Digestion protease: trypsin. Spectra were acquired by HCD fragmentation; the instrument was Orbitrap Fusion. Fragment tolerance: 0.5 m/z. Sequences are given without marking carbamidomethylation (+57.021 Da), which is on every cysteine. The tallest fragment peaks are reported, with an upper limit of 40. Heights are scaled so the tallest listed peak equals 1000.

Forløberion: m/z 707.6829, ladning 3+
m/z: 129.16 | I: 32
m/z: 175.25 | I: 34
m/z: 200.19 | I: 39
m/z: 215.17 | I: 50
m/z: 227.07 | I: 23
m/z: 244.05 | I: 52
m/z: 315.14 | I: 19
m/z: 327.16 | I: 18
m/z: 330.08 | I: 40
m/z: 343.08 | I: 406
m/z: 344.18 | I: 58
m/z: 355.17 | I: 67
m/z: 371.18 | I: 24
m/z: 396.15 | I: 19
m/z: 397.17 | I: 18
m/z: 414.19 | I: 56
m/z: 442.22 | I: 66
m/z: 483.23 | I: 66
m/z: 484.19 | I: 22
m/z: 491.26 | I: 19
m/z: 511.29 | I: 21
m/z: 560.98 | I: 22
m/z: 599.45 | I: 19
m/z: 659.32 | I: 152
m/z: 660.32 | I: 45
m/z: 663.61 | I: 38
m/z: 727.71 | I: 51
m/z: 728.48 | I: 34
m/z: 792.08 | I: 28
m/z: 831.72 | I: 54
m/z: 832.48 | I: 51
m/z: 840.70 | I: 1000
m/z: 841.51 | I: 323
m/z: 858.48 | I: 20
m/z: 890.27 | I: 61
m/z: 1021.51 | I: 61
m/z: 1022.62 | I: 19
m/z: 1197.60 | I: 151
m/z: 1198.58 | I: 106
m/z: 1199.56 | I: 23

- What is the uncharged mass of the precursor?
  Using (m/z − 1.00728) × 3, the mass is 2120.027 Da.

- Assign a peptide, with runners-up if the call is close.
  VDQVPEGAKPNGAAQPAGSGDR (prob. 99%)

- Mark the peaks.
  * 840.70 = y18 2+
* 343.08 = b3
* 659.32 = y7
* 1197.60 = y13
* 1198.58 = y13 isotope
* 442.22 = b4
* 1021.51 = b10
* 215.17 = b2
* 660.32 = y7 isotope
* 663.61 = y14 2+
* 175.25 = y1
* 792.08 = y17 2+
* 858.48 = y9
* 315.14 = a3
* 491.26 = y5
* 1022.62 = b10 isotope

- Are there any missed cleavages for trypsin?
  No site was missed.

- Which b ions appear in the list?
  b2, b3, b4 and b10.

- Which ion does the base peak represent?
  m/z 840.70 represents y18 2+, namely the last 18 residues (PEGAKPNGAAQPAGSGDR), charge 2+.

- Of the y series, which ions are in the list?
  y1, y5, y7, y9, y13, y14, y17 and y18.